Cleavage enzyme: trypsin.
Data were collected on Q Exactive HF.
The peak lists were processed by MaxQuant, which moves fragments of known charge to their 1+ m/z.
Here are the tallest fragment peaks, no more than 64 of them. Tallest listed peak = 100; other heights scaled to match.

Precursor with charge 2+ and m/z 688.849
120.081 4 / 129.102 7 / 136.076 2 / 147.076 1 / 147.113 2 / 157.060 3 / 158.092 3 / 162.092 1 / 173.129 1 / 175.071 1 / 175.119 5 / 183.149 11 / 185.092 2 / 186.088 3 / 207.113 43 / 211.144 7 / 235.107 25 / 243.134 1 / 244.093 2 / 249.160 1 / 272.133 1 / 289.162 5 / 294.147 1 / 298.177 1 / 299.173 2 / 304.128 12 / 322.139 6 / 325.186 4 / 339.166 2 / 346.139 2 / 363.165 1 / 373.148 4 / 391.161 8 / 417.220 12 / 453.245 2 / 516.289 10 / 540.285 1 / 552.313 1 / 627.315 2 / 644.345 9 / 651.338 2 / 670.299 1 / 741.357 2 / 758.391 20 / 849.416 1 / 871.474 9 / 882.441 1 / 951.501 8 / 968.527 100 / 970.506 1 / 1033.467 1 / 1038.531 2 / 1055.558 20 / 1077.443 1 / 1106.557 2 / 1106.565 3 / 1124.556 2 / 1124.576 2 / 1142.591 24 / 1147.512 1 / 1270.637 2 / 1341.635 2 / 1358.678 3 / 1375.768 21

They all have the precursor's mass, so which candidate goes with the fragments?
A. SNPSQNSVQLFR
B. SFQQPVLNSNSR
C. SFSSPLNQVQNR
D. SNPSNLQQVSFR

C
Matches among the b and y ions: 1 for A, 4 for B, 12 for C and 2 for D.

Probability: 0.99
Assignments: 120.08 -> immonium F, 147.08 -> SS-CO internal, 157.06 -> SS-H2O internal, 158.09 -> y1-NH3, 175.07 -> SS internal, 175.12 -> y1, 183.15 -> PL-CO internal, 185.09 -> SP internal, 207.11 -> a2, 211.14 -> PL internal, 235.11 -> b2, 272.13 -> y2-NH3, 289.16 -> y2, 294.15 -> a3, 298.18 -> SPL internal, 304.13 -> b3-H2O, 322.14 -> b3, 325.19 -> PLN internal, 391.16 -> b4-H2O, 417.22 -> y3, 453.25 -> PLNQ internal, 516.29 -> y4, 552.31 -> PLNQV internal, 627.32 -> y5-NH3, 644.35 -> y5, 741.36 -> y6-NH3, 758.39 -> y6, 871.47 -> y7, 951.50 -> y8-NH3, 968.53 -> y8, 1038.53 -> y9-NH3, 1055.56 -> y9, 1124.58 -> y10-H2O, 1142.59 -> y10